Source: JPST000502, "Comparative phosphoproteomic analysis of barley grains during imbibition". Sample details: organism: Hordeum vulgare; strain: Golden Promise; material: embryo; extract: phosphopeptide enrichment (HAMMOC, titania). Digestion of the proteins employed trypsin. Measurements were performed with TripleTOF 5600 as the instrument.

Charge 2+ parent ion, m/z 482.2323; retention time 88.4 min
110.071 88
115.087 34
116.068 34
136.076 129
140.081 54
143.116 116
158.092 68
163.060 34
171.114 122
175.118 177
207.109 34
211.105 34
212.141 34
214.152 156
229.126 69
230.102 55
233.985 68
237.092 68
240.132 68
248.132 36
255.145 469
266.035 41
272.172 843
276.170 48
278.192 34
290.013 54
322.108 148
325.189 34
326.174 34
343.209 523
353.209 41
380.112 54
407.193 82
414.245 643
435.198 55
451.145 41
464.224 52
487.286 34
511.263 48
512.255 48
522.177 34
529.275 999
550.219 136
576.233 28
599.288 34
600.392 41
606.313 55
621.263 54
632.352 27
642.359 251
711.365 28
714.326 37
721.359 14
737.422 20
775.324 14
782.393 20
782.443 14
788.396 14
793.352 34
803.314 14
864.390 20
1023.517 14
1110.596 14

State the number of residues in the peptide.
A total of 9 residues.

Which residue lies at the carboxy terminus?
R, that is, arginine.

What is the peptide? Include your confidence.
VAC(+47.98)LDAAPR
Estimated probability: 90%

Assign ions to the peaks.
- y1, 175.118
- y2, 272.172
- y3, 343.209
- y4, 414.245
- y5, 529.275
- y6, 642.359
- y7, 793.352
- y8, 864.390
- b2, 171.114
- b3, 322.108
- b5, 550.219
- b6, 621.263
- y1-NH3, 158.092
- y2-NH3, 255.145
- y5-H2O, 511.263
- a2, 143.116
- int. C(+47.98)LD, 380.112

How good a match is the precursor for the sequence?
The m/z calculates to 482.2318, so the error is +1.0 ppm.